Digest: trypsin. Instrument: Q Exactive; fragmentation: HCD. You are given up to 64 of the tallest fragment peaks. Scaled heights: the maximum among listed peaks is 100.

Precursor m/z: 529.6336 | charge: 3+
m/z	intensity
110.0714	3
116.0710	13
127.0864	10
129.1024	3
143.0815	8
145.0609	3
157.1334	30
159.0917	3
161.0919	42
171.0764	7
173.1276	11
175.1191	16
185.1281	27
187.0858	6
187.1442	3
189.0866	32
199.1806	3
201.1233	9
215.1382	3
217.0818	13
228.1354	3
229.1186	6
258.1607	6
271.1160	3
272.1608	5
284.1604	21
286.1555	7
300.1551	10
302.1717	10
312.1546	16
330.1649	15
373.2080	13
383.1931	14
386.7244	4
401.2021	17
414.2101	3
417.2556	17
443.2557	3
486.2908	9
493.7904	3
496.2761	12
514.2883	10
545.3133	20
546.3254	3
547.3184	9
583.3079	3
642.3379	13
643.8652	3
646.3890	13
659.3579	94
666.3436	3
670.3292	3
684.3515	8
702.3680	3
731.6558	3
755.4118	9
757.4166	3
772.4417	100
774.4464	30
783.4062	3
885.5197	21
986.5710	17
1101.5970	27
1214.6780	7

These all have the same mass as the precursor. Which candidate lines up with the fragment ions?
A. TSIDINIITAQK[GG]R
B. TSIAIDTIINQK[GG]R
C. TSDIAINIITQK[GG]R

B, that is, TSIAIDTIINQK[GG]R.

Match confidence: confident
Explained peaks: {"y5": 772.4417, "y4": 659.3579, "a2": 161.0919, "b2": 189.0866, "IA-CO internal": 157.1334, "y8": 1101.5970, "IA internal": 185.1281, "b3-H2O": 284.1604, "y6": 885.5197, "y3": 545.3133, "AIDT internal": 401.2021, "y7": 986.5710, "y2": 417.2556, "y1": 175.1191, "IDT-H2O internal": 312.1546, "IDT internal": 330.1649, "b4": 373.2080, "DT internal": 217.0818, "y4-NH3": 642.3379, "SI-CO internal": 173.1276, "b3": 302.1717, "AID internal": 300.1551, "SI internal": 201.1233, "y5-NH3": 755.4118, "b5": 486.2908, "b7-H2O": 684.3515, "b2-H2O": 171.0764, "y9": 1214.6780, "ID internal": 229.1186, "SIA internal": 272.1608, "y5^2": 386.7244, "TI-CO internal": 187.1442, "b7": 702.3680, "b6-H2O": 583.3079, "IN internal": 228.1354, "y7^2": 493.7904, "TI internal": 215.1382}